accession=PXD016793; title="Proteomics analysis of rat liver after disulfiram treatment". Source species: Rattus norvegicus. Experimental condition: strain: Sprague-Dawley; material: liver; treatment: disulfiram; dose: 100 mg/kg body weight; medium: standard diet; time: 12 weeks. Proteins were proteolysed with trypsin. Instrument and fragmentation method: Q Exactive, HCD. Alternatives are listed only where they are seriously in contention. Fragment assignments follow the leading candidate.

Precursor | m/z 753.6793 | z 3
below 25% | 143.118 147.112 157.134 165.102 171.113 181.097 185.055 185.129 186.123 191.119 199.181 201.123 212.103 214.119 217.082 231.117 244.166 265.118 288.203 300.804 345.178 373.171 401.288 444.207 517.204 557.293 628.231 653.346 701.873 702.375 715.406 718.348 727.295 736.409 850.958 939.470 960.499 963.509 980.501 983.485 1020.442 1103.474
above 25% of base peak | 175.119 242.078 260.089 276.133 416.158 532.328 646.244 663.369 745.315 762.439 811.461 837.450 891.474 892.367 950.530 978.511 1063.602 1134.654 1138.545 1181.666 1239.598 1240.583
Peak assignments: 175.12 y1 +R, 288.20 y2 +I, 401.29 y3 +L, 532.33 y4 +M, 663.37 y5 +M, 762.44 y6 +V, 891.47 y7 +E, 978.51 y8 +S, 1138.55 y9 +C(+57.02), 1239.60 y10 +T, 416.16 b3 +DYH, 517.20 b4 +T, 646.24 b5 +E, 745.32 b6 +V, 1020.44 b8 +FQ, 960.50 y8-H2O, 628.23 b5-H2O, 1103.47 b9-H2O, 217.08 int. SE, 231.12 int. VM, 276.13 int. FQ
Top hit: DYHTEVFQTC(+57.02)SEVMMLIR
Reliability: confident, 99%
Runners-up: none found
Chemical formula: C97H151N25O31S3; Error: -0.4 ppm; Bond coverage: 14 of 17; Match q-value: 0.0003